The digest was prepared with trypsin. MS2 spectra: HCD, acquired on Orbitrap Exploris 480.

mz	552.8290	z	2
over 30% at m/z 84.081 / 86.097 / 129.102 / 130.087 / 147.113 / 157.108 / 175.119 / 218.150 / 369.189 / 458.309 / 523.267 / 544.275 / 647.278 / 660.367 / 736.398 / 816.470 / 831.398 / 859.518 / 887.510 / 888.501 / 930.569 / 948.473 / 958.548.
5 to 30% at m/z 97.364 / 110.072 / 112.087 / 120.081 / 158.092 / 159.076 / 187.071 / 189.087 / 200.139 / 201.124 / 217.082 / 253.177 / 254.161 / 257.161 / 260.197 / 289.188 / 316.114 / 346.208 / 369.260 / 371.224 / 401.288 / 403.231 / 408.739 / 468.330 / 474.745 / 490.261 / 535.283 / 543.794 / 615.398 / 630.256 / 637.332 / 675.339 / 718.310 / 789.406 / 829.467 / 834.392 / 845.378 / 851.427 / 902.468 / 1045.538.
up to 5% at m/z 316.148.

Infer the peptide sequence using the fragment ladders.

For precursor m/z 552.8290 and charge 2+: neutral mass 1103.643 Da.

y series read C-terminus first; origin at water plus a proton (19.018):
y1 147.113: +128.095 = K
y2 218.150: +71.037 = A
y3 289.188: +71.038 = A
y4 346.208: +57.020 = G
y5 403.231: +57.023 = G
y6 490.261: +87.030 = S
y7 637.332: +147.071 = F
y8 736.398: +99.066 = V
Between the last y ion and the whole peptide (MH+): 368.25 = a gap of unknown composition

b-ion series, N-terminus onward, starting at 1.007 (a proton):
b 369.260: +368.253 = a gap of unknown composition
b 468.330: +99.070 = V
b 615.398: +147.068 = F
b 816.470: +201.072 = a mass that would fit N + S
b 887.510: +71.040 = A
b 958.548: +71.038 = A
The whole peptide (MH+ - H2O) lies 128.09 above the last b ion, matching K

What the steps support is {368.253}VFSGGAAK; they leave the rest open.

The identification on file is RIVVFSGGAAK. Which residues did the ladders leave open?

368.253 = RIV (calculated 368.254)
Calculated mass 1103.645 Da; observed 1103.643 Da.

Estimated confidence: secure, 99%
Annotated peaks: 147.113 [y1]; 218.150 [y2]; 289.188 [y3]; 346.208 [y4]; 403.231 [y5]; 490.261 [y6]; 637.332 [y7]; 736.398 [y8]; 369.260 [b3]; 468.330 [b4]; 615.398 [b5]; 816.470 [b8]; 408.739 [b8 2+]; 887.510 [b9]; 958.548 [b10]; 129.102 [y1-H2O]; 130.087 [y1-NH3]; 200.139 [y2-H2O]; 201.124 [y2-NH3]; 371.224 [b7-H2O 2+]; 859.518 [a9]; 84.081 [immonium K-NH3]; 86.097 [immonium L/I]; 112.087 [immonium R-NH3]; 120.081 [immonium F]
Likely interfering peptide: RPDYDALVR, charge 2, m/z 552.79; its peaks: 175.119 [y1]; 254.161 [b2]; 369.189 [b3]; 458.309 [y4]; 647.278 [b5]; 718.310 [b6]; 831.398 [b7]; 851.427 [y7]; 948.473 [y8]